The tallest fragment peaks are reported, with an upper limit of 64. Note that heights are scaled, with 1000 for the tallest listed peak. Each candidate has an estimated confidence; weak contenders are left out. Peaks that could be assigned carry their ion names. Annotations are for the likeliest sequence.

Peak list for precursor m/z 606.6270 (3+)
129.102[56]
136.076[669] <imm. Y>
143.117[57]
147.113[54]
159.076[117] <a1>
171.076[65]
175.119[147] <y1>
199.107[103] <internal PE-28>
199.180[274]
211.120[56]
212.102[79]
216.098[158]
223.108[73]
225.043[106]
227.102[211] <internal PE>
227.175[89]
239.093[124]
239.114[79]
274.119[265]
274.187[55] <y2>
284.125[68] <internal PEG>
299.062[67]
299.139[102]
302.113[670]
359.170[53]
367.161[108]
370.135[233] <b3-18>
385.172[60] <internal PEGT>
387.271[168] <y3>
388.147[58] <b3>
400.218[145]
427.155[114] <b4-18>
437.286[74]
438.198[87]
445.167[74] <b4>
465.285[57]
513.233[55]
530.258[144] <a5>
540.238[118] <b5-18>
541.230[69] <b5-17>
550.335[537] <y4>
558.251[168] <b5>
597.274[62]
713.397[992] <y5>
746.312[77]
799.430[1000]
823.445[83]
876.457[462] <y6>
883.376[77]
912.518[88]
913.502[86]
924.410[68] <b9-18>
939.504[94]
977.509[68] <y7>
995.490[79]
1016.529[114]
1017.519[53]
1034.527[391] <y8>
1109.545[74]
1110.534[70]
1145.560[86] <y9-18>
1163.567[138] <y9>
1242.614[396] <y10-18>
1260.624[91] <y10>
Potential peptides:
1) E(cam)SNGLPEGTYYYIVR	0.50
2) (cam)-ESNGLPEGTYYYIVR	0.20
The fragments leave the site open.
Neutral mass: 1816.859 Da

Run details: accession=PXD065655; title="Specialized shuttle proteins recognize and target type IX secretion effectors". The sample under study is from Flavobacterium johnsoniae. Sample conditions: strain: CJ1827 (streptomycin-resistant derivative of ATCC 17061); material: cell lysate; medium: Casitone Yeast Extract (CYE); extract: anti-GFP co-immunoprecipitation after DSSO cross-linking. The proteins had been digested by trypsin. Spectra were acquired on Q Exactive Plus. Processing: isotope clusters collapsed and converted to charge 1; other peaks left as measured.